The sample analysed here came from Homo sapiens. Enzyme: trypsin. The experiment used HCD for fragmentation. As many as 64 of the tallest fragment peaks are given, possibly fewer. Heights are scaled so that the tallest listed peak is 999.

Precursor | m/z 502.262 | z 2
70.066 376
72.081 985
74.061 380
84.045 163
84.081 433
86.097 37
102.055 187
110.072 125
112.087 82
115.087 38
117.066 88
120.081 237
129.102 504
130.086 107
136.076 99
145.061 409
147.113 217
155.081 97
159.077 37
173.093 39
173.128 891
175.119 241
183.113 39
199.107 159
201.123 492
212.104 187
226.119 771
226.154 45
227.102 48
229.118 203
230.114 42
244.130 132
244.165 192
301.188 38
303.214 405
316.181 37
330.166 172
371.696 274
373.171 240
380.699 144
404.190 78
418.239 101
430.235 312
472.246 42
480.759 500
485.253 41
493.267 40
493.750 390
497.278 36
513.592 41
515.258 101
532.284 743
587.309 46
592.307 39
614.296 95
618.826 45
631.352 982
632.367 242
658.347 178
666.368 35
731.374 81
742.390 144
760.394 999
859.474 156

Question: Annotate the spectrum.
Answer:
imm V 72.081
imm T 74.061
imm E-H2O 84.045
imm K-NH3 84.081
imm E 102.055
imm R-NH3 112.087
a1 117.066
y1-H2O 129.102
y1-NH3 130.086
b1 145.061
y1 147.113
int. VE-CO 201.123
b2-H2O 226.119
int. VE 229.118
b2 244.130
y2 303.214
y5^2 316.181
y6-H2O^2 371.696
b3 373.171
y6^2 380.699
y3 418.239
y7^2 430.235
parent-NH3^2 493.750
y4-NH3 515.258
y4 532.284
y5 631.352
y6-H2O 742.390
y6 760.394

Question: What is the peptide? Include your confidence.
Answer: [+43.0058]-TVEVNDRK
Estimated probability: 0.99

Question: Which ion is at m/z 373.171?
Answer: The peak at m/z 373.171 is the ion b3, which here means the first 3 residues (TVE), charge 1+.

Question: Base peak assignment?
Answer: The ion at m/z 760.394 is y6, corresponding to the last 6 residues (EVNDRK), charge 1+.